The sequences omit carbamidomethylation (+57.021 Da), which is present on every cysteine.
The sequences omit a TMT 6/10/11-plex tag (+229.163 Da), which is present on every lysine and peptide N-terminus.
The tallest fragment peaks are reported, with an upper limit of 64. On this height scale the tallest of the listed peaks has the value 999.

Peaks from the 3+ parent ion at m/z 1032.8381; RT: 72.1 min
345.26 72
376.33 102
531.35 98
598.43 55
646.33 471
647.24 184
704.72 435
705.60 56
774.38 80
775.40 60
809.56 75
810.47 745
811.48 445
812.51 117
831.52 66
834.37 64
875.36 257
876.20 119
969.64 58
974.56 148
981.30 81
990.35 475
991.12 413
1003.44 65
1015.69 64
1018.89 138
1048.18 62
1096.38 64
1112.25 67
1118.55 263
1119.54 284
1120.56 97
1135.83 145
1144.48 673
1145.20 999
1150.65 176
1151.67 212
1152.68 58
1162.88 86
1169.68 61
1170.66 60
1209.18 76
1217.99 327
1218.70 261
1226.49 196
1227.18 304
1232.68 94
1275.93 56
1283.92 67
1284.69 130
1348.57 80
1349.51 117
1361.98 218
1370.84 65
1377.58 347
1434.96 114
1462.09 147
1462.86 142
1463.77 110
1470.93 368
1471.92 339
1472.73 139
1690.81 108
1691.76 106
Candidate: DGEDQTQDTELVETRPAGDGTFQ[+0.9840]K 65%
Precursor neutral mass: 3095.492 Da
Peak assignments: 376.33 y1 | 810.47 y5 | 1150.65 y9 | 704.72 y11++ | 990.35 y16++ | 1226.49 y20++ | 1283.92 y21++ | 345.26 b1 | 531.35 b3 | 646.33 b4 | 774.38 b5 | 1003.44 b7 | 1118.55 b8 | 1348.57 b10 | 1144.48 b19++ | 809.56 y13-H2O++ | 981.30 y16-H2O++ | 875.36 b6 or y14++ | 647.24 b4 iso1 | 811.48 y5 iso1

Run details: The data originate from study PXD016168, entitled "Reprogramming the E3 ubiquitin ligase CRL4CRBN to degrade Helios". The sample was prepared from Homo sapiens. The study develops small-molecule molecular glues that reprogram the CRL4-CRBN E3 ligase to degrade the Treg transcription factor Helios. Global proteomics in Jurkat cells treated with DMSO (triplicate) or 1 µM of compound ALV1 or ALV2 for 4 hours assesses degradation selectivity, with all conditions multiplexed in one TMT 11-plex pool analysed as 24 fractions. The sample: run type: fraction series; strain: Jurkat; material: cells; health: T-cell acute lymphoblastic leukemia cell line; time: 4 hours; tmt channels: vehicle (DMSO) x3, ALV1 1 µM, ALV2 1 µM; fraction: 23. Protease used: trypsin. Fragmentation by CID; spectra measured on Orbitrap Fusion Lumos. The fragment scans are low resolution (about ±0.5 m/z).